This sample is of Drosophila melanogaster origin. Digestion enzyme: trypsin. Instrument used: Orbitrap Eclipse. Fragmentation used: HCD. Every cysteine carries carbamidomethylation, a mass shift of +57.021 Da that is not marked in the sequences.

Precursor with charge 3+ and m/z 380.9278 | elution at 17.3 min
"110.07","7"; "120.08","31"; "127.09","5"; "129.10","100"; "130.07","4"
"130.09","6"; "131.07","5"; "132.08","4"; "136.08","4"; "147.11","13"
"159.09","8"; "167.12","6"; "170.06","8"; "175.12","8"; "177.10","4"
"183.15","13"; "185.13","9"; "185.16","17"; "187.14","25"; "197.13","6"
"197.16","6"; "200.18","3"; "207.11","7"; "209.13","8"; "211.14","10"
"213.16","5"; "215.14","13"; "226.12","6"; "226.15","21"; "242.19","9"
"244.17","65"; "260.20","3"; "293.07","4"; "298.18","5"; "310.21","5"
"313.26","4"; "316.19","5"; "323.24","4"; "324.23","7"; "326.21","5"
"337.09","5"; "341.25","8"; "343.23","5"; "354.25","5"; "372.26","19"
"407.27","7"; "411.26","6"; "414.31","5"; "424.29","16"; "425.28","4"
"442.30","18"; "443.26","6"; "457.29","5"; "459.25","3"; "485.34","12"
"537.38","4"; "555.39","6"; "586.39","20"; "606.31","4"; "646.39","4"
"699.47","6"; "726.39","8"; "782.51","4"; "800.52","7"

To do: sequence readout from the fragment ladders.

Taking the precursor at m/z 380.9278 with its charge of 3+, we get a neutral mass of 1139.762 Da.

Beginning at water plus a proton (19.018), read the y ions from the C-terminus:
y1 147.11: +128.09 = K
y2 244.17: +97.06 = P
y3 372.26: +128.09 = K
y4 485.34: +113.08 = L/I
y5 586.39: +101.05 = T
y6 699.47: +113.08 = L/I
y7 800.52: +101.05 = T
Difference between MH+ and the last y ion: 340.25 = a gap, not read here

Reading the b ions from the N-terminus, with a proton (1.007) as the start:
b 341.25: +340.24 = a gap, not read here
b 442.30: +101.05 = T
b 555.39: +113.09 = L/I

Reading, N- to C-terminus: <gap 340.24>TLTLKPK (unresolved stretches are given as masses). Read L as L or I.

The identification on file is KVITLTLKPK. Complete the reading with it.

The gap of 340.24 is KVI, calculated 340.247.
The whole peptide comes to 1139.764 Da, against 1139.762 measured.

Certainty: very high, 99%
Peak labels: 129.10 (y1-H2O); 130.09 (y1-NH3); 147.11 (y1); 200.18 (a2); 211.14 (b2-NH3); 226.15 (y2-H2O); 244.17 (y2); 298.18 (int(TLT-H2O)); 313.26 (a3); 316.19 (int(TLT)); 323.24 (b3-H2O); 324.23 (b3-NH3); 341.25 (b3); 343.23 (int(TLK)); 354.25 (y3-H2O); 372.26 (y3); 414.31 (a4); 424.29 (b4-H2O); 425.28 (b4-NH3); 442.30 (b4); 485.34 (y4); 537.38 (b5-H2O); 555.39 (b5); 586.39 (y5); 699.47 (y6); 782.51 (y7-H2O); 800.52 (y7)